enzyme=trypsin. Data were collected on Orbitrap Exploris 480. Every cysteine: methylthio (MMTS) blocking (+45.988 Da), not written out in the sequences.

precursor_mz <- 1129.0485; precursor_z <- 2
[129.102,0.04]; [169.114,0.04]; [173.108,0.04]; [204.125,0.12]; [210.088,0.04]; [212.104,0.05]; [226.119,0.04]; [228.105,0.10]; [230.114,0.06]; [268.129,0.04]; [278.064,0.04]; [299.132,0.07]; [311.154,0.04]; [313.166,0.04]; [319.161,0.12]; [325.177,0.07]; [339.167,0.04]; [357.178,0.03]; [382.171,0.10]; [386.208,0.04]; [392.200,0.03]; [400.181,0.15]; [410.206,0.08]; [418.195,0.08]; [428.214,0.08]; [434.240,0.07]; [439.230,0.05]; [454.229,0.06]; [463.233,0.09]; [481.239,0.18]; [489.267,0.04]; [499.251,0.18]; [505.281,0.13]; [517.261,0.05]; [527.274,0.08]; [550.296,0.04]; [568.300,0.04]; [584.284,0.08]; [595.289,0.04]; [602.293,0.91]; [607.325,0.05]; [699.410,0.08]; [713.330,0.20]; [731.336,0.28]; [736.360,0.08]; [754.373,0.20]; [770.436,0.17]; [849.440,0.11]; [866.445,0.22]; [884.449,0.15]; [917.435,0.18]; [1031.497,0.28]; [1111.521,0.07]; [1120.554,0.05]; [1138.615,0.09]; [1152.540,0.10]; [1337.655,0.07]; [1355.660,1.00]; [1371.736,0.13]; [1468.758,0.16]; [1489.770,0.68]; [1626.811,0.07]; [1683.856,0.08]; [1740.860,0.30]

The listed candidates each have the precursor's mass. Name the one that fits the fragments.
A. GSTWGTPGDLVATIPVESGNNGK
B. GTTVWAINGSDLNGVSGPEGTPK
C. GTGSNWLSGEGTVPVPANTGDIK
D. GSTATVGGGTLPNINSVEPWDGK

It is D, GSTATVGGGTLPNINSVEPWDGK. Looking at matched b and y ions, we get 0 for A, 0 for B, 0 for C and 11 for D.

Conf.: 0.90
Marked peaks:
y1-H2O 129.102
internal PN 212.104
b4-H2O 299.132
y3 319.161
b5-H2O 400.181
b5 418.195
internal PNIN 439.230
a6 489.267
b6-H2O 499.251
b6 517.261
y5-H2O 584.284
y5 602.293
y6-H2O 713.330
y6 731.336
b11-H2O 884.449
y8 917.435
prec-NH3²⁺ 1120.554
y12-H2O 1337.655
y12 1355.660
y13 1468.758
y15 1626.811
y16 1683.856
y17 1740.860